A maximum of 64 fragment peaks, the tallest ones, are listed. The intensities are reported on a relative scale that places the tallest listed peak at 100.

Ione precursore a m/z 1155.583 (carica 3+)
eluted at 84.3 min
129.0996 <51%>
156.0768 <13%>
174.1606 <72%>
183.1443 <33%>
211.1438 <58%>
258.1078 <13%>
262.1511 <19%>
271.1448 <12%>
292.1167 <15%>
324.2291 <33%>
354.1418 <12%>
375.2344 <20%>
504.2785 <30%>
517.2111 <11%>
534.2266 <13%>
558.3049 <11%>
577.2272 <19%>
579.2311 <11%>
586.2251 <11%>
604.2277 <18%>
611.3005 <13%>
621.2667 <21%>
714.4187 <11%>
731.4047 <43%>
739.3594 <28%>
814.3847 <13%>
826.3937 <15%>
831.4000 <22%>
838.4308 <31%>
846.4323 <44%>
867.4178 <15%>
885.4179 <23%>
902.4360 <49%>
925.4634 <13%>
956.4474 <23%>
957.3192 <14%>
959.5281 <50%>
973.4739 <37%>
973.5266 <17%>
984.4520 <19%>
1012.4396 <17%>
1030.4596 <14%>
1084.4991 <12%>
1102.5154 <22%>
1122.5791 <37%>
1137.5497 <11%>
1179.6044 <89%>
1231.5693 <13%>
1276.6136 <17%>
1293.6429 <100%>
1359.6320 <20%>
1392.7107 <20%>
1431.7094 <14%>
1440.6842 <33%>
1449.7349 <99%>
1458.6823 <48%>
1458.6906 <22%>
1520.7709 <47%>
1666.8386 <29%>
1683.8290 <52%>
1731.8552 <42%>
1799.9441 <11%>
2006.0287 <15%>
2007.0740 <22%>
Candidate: QNQYSPLAAEEQVPLIYAGVNGYLDNIELSR
Match probability: 0.99
Elemental formula: C154H238N40O51 | Share of listed intensity explained: 59% | Precursor neutral mass: 3463.727 Da
Marked peaks:
211.1438 → internal-PL
258.1078 → internal-EQ
262.1511 → y2
324.2291 → internal-PLI
354.1418 → b3-NH3
375.2344 → y3
504.2785 → y4
534.2266 → b4
611.3005 → internal-PLAAEE
621.2667 → b5
731.4047 → y6
831.4000 → b7
846.4323 → y7
885.4179 → b8-NH3
902.4360 → b8
956.4474 → b9-NH3
973.4739 → b9
1084.4991 → b10-H2O
1102.5154 → b10
1122.5791 → y9
1179.6044 → y10
1231.5693 → b11
1276.6136 → y11-NH3
1293.6429 → y11
1392.7107 → y12
1440.6842 → b13-H2O
1449.7349 → y13
1458.6823 → b13
1520.7709 → y14
1683.8290 → y15

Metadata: Digestion was done with trypsin.